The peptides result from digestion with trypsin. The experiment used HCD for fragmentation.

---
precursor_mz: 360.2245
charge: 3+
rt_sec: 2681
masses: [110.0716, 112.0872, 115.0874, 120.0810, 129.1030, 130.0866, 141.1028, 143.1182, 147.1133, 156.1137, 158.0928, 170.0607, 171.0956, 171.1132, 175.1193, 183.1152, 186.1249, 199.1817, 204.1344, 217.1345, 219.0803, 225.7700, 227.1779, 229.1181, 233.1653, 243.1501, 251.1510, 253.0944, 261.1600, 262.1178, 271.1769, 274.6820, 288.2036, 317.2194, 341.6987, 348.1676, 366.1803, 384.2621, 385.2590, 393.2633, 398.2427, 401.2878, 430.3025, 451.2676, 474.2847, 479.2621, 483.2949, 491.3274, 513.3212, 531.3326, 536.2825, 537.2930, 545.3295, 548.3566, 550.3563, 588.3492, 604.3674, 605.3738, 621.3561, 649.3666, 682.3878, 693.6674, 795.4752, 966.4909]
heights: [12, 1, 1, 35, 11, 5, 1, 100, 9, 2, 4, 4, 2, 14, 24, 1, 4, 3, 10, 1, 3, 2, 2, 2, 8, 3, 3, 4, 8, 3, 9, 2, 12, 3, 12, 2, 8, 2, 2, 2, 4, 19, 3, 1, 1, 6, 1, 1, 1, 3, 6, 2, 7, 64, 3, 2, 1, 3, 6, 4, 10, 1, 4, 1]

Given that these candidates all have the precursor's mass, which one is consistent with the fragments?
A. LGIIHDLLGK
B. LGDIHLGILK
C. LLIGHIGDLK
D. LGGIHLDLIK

Best fit: A
Matching b and y ions: 12 for A, 6 for B, 6 for C and 3 for D.

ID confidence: 99%
Fragment ions: immonium H 110.0716, y1-H2O 129.1030, y1-NH3 130.0866, a2 143.1182, y1 147.1133, b2 171.1132, y2-H2O 186.1249, internal II-CO 199.1817, y2 204.1344, internal II 227.1779, internal DL 229.1181, internal IH 251.1510, internal HD 253.0944, y3 317.2194, y6++ 341.6987, internal IHD 366.1803, y7++ 398.2427, y4 430.3025, y9-H2O++ 474.2847, internal IIHD 479.2621, y9++ 483.2949, y5 545.3295, b6 649.3666, y6 682.3878, y7 795.4752